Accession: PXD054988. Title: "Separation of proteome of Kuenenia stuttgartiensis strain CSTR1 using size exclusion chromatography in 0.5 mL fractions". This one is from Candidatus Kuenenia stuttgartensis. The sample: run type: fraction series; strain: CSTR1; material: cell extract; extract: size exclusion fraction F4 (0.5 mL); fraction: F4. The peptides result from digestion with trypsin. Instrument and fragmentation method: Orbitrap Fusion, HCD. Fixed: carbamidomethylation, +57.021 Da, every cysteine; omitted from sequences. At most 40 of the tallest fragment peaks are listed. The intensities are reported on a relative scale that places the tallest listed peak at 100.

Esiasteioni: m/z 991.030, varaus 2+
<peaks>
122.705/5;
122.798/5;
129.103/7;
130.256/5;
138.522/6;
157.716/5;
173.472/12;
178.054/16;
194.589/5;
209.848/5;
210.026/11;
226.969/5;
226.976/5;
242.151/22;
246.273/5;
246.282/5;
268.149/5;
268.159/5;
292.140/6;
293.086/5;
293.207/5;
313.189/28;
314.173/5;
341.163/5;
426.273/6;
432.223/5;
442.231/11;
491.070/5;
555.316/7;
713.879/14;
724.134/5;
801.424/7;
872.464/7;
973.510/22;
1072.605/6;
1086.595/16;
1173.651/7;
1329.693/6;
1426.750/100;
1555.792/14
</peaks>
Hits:
* LQALEPGWITAQQIEAGR	confident
PTMs: none
Formula: C88H141N25O27
Monoisotopic mass: 1980.0429 Da
Matched intensity: 65%
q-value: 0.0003
Protein: Large ribosomal subunit protein uL16 (rplP, A0A2C9CHS5)
Protein positions: 35-52
Taxon: Kuenenia stuttgartiensis
Measured neutral mass: 1980.045 Da
Termini: one end was not made by the enzyme
Order not shown by the fragments: L1-Q2, G7-W8, Q12-I14, E15-R18
Fragment ions:
432.223	y4
801.424	y7
872.464	y8
973.510	y9
1086.595	y10
1329.693	y12
1426.750	y13
713.879	y13++
1555.792	y14
242.151	b2
313.189	b3
426.273	b4
555.316	b5
314.173	int(ALE)
341.163	int(PGW)
442.231	int(QALE)